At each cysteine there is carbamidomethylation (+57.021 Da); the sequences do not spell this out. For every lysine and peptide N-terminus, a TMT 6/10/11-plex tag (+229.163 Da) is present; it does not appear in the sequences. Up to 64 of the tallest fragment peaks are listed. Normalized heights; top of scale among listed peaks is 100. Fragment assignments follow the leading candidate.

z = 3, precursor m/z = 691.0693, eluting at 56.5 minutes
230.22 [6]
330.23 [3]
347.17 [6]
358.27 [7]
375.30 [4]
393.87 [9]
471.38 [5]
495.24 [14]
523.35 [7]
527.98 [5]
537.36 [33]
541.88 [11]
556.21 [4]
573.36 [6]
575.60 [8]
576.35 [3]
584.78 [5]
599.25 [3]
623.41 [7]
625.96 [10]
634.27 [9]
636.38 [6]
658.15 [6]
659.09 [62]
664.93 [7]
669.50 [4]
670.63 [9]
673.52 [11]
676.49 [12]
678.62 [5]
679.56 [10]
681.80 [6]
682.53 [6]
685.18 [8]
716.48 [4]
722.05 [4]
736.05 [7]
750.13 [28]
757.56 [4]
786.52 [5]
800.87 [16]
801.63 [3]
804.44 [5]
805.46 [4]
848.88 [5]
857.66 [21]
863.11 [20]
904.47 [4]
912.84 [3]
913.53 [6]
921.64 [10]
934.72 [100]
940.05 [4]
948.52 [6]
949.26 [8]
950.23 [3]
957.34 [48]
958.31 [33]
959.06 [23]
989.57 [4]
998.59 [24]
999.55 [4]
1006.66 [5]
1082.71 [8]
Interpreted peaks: 537.36 -> b6^2+; 750.13 -> b11^2+; 998.59 -> y10; 857.66 -> y15^2+; 863.11 -> b13^2+; 800.87 -> y14^2+; 949.26 -> b15^2+; 358.27 -> b1; 664.93 -> b9^2+; 636.38 -> b8^2+; 913.53 -> b14^2+; 573.36 -> y5; 347.17 -> y3; 471.38 -> b2; 678.62 -> y11^2+; 757.56 -> y13^2+; 722.05 -> y12^2+; 716.48 -> b5; 999.55 -> y10 isotope
Likeliest peptide: QLSASKPTGGLPETAR - very strong
Theoretical neutral mass: 2070.1839 Da | Precursor mass error: +1.0 ppm | Taxon: Homo sapiens | Residues the ladder does not order: P7-T8, G10-L11, P12-E13

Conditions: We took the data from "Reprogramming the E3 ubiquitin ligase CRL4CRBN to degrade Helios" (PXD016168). Organism(s): Homo sapiens. Sample details: run type: fraction series; strain: Jurkat; material: cells; health: T-cell acute lymphoblastic leukemia cell line; time: 4 hours; tmt channels: vehicle (DMSO) x3, ALV1 1 µM, ALV2 1 µM; fraction: 14. The peptides result from digestion with trypsin. Instrument and fragmentation method: Orbitrap Fusion Lumos, CID. Fragments were measured at unit resolution, so match them within 0.5 m/z.